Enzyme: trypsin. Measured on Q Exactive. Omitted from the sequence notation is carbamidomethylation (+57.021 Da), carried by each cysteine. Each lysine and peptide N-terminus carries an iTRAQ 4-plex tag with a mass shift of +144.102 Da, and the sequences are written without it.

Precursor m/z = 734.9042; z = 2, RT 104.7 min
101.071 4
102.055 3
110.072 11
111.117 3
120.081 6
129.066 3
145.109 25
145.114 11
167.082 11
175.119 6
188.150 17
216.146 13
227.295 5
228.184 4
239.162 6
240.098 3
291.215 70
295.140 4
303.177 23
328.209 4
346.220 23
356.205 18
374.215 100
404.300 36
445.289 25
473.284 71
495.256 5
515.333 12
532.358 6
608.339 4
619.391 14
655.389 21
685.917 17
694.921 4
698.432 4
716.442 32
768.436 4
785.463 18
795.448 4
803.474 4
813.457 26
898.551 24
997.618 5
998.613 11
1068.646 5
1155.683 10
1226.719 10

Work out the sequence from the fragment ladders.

Precursor neutral mass is 1467.794 Da (m/z 734.9042, charge state 2+).

y series, reading in from the C-terminus, initial value water plus a proton (19.018):
y1 291.215: +272.197 = K(+144.10)
y2 404.300: +113.085 = L/I
y3 532.358: +128.058 = Q
y4 619.391: +87.033 = S
y5 716.442: +97.051 = P
The gap from the last y ion to the whole peptide (MH+) is 752.36, which corresponds to residues not identified by this step

b ladder, read from the N-terminal end, beginning with a proton (1.007):
b1 216.146: +215.139 = A with the terminal +144.10
b2 303.177: +87.031 = S
b3 374.215: +71.038 = A
b4 473.284: +99.069 = V

Across the two ladders, b 473.284 to the complement of y 716.442: 280.08 = residues not identified by this step

So far the sequence reads ASAV[280.08]PSQLK, with masses in place of the unread parts. L = Leu or Ile.

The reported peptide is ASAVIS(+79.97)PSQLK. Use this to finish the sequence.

IS(+79.97) accounts for the 280.08 gap (calc. 280.082).
The whole peptide comes to 1467.794 Da, against 1467.794 measured.

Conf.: very high, 99%
Peak labels: [(291.215, "y1"), (404.300, "y2"), (532.358, "y3"), (619.391, "y4"), (716.442, "y5"), (216.146, "b1"), (303.177, "b2"), (374.215, "b3"), (473.284, "b4"), (515.333, "y3-NH3"), (698.432, "y5-H2O"), (785.463, "y6-H3PO4"), (898.551, "y7-H3PO4"), (997.618, "y8-H3PO4"), (1068.646, "y9-H3PO4"), (1155.683, "y10-H3PO4"), (356.205, "b3-H2O"), (655.389, "b6-H3PO4"), (188.150, "a1"), (346.220, "a3"), (445.289, "a4"), (685.917, "prec-H3PO4++"), (101.071, "Q immonium"), (145.109, "cleaved tag")]